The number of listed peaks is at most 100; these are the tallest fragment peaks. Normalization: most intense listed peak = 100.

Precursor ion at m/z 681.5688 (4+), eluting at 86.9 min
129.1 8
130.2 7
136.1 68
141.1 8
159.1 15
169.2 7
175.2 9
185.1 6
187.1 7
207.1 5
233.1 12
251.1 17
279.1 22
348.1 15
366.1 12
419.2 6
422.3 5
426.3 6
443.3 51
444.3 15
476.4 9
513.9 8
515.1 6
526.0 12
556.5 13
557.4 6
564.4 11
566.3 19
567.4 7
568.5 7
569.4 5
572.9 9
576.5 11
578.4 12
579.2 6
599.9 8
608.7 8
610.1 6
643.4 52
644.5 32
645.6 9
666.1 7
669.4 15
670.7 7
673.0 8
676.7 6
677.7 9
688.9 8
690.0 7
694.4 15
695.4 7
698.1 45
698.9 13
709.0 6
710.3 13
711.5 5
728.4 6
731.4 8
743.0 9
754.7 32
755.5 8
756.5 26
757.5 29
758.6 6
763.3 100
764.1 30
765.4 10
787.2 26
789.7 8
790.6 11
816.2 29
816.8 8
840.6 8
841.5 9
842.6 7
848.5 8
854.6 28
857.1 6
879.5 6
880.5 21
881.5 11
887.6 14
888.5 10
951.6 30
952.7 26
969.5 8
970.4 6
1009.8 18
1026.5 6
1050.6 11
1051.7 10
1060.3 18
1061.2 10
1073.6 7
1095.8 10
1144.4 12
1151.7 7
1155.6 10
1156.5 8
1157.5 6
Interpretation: YDSAPATDGSGTALGWTVAWKNNYR with a sodium ion in place of a proton (+21.982 Da) (unlocalised)
Reliability: probable
Not ruled out: none in contention
Neutral mass: 2722.246 Da
Ions assigned: 136.1 immonium Y, 159.1 immonium W, 175.2 y1, 251.1 a2, 279.1 b2, 366.1 b3, 419.2 b4-H2O, 476.4 y7²⁺, 526.0 y8²⁺, 564.4 b12-H2O²⁺, 566.3 y4, 567.4 y4 iso1, 576.5 y9²⁺, 599.9 b13-H2O²⁺, 608.7 b13²⁺ or y16³⁺, 669.4 y10²⁺, 694.4 y5, 695.4 y5 iso1, 698.1 y11²⁺, 754.7 y12²⁺, 763.3 y21³⁺, 787.2 b16²⁺ or y22³⁺, 840.6 y14²⁺, 880.5 y6, 881.5 y6 iso1, 951.6 y7, 969.5 b10-H2O, 1009.8 y18²⁺, 1026.5 b11-H2O, 1050.6 y8, 1060.3 y19²⁺, 1095.8 y20²⁺, 1144.4 y21²⁺, 1151.7 y9

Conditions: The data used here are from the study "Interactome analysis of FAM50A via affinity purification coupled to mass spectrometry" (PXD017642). Source species: Homo sapiens. Digest: trypsin. Recorded with HCD fragmentation (instrument: Orbitrap Fusion). Low-resolution MS/MS; allow 0.5 m/z on fragment masses.